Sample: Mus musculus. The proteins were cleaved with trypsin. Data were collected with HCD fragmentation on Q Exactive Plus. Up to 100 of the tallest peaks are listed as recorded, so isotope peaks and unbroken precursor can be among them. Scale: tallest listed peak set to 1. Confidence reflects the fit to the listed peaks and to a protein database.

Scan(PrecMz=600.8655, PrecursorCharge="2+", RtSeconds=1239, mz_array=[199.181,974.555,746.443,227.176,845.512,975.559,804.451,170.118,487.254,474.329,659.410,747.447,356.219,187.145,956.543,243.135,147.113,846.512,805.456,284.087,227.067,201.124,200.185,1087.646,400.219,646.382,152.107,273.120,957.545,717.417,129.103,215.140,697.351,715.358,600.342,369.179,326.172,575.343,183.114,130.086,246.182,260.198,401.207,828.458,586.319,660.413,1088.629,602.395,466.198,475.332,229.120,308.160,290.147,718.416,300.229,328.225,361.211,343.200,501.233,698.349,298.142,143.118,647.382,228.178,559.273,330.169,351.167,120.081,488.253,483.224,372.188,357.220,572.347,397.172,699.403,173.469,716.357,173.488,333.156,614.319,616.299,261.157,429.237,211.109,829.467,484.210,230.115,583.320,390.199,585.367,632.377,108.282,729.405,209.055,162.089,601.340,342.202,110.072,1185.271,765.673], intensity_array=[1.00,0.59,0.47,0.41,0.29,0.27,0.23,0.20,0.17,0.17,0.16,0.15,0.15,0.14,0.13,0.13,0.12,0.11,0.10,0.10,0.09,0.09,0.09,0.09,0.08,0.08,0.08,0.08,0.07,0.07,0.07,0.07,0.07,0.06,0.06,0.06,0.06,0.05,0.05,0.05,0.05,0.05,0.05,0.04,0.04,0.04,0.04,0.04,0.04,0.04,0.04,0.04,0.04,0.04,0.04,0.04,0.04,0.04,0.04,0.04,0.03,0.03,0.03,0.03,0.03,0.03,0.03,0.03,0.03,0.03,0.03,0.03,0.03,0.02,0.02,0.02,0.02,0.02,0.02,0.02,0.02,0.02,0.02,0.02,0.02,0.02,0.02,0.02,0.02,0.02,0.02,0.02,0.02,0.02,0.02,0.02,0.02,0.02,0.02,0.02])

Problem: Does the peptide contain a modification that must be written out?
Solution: Yes. Present: hydroxyisobutyrylation on K8.

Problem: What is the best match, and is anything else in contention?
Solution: IIEVSGQK[+86.0368]IK
Probability correct: 90%

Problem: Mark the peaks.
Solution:
129.103 → y1-H2O
130.086 → y1-NH3
147.113 → y1
199.181 → a2
200.185 → a2 isotope
201.124 → EV-CO internal
211.109 → EV-H2O internal
215.140 → IE-CO internal
227.176 → b2
228.178 → b2 isotope
229.120 → EV internal
243.135 → IE internal
260.198 → y2
273.120 → SGQ internal
328.225 → a3
342.202 → IEV internal
343.200 → QK[+86.0368] internal
356.219 → b3
357.220 → b3 isotope
372.188 → VSGQ internal
400.219 → GQK[+86.0368] internal
429.237 → IEVS internal
474.329 → y3
475.332 → y3 isotope
487.254 → SGQK[+86.0368] internal
488.253 → SGQK[+86.0368] internal isotope
585.367 → y4-NH3
659.410 → y5
660.413 → y5 isotope
746.443 → y6
747.447 → y6 isotope
845.512 → y7
846.512 → y7 isotope
956.543 → y8-H2O
957.545 → y8-H2O isotope
974.555 → y8
975.559 → y8 isotope
1087.646 → y9

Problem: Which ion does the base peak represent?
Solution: The ion at m/z 199.181 is a2, corresponding to the first 2 residues (II), charge 1+, minus CO.

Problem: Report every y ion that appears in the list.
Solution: y1, y2, y3, y5, y6, y7, y8 and y9.

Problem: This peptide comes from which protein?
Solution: Ras-related protein Rab-14 (Rab14, Q91V41), residues 52 to 61.